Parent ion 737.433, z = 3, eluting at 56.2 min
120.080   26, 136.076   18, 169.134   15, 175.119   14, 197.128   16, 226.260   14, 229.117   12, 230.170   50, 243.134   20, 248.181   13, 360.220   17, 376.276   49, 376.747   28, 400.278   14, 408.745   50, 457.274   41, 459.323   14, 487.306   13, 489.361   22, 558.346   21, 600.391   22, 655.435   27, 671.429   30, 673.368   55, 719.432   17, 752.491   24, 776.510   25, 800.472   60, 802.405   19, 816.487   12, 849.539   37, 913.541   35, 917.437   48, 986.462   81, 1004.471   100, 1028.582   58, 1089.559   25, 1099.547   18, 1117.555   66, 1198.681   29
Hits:
- [TMT6plex]-LGSIAEIDLGVPPPVM[Oxidation]K[TMT6plex] (0.99)
Matched intensity: 46%
Bonds covered: 11 of 16
Protein's organism: Homo sapiens
Observed mass: 2209.277 Da
Residues the ladder does not order: L1-G2, I7-D8, L9-G10, P14-M16
Identified fragments: 376.276 is y1, 719.432 is y4, 360.220 is y4^2+, 816.487 is y5, 408.745 is y5^2+, 457.274 is y6^2+, 400.278 is b2, 487.306 is b3, 600.391 is b4, 671.429 is b5, 800.472 is b6, 1028.582 is b8, 1198.681 is b10, 655.435 is y4-CH4SO, 752.491 is y5-CH4SO, 376.747 is y5-CH4SO^2+, 849.539 is y6-CH4SO, 230.170 is intact tag

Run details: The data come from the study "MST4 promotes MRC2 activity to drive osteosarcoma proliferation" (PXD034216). Organism: Homo sapiens. Digested with trypsin. The spectra come from Orbitrap Fusion, and fragmentation was by HCD.